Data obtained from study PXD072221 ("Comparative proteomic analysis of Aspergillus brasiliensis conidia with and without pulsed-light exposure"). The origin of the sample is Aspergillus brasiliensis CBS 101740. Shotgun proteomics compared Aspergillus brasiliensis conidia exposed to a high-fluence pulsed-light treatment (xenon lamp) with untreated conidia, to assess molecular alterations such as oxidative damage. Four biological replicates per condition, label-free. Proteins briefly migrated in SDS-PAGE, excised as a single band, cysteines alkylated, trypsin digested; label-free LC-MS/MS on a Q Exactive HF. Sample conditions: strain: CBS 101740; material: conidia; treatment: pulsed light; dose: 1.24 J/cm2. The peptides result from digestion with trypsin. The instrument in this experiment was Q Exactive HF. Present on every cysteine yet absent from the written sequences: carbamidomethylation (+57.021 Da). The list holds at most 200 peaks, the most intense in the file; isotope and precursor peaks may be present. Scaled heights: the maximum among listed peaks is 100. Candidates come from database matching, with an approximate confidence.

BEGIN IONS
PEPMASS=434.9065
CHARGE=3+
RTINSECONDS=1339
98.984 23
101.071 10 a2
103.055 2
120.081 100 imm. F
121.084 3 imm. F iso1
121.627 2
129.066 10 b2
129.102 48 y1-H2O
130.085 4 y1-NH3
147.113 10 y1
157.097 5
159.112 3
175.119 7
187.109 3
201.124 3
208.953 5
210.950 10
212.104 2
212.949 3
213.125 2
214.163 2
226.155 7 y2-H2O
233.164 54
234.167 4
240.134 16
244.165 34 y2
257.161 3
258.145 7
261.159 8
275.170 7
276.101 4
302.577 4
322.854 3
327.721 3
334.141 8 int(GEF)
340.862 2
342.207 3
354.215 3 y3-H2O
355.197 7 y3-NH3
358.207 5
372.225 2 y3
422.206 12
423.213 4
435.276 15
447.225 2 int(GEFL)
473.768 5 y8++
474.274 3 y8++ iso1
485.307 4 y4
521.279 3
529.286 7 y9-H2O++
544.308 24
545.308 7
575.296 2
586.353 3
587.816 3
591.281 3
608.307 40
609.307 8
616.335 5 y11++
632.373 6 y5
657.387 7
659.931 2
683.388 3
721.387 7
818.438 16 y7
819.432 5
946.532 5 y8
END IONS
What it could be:
  AGVEKGEFLQPK, probability 0.99
PTMs: none
Chemical formula: C59H95N15O18
Precursor mass error: -0.2 ppm
Explained intensity: 47%
Backbone bonds with an ion: 9 of 11
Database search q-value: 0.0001
Taxon: Aspergillus brasiliensis
Precursor neutral mass: 1301.698 Da
Stretches of unproven order: V3-E4, G6-E7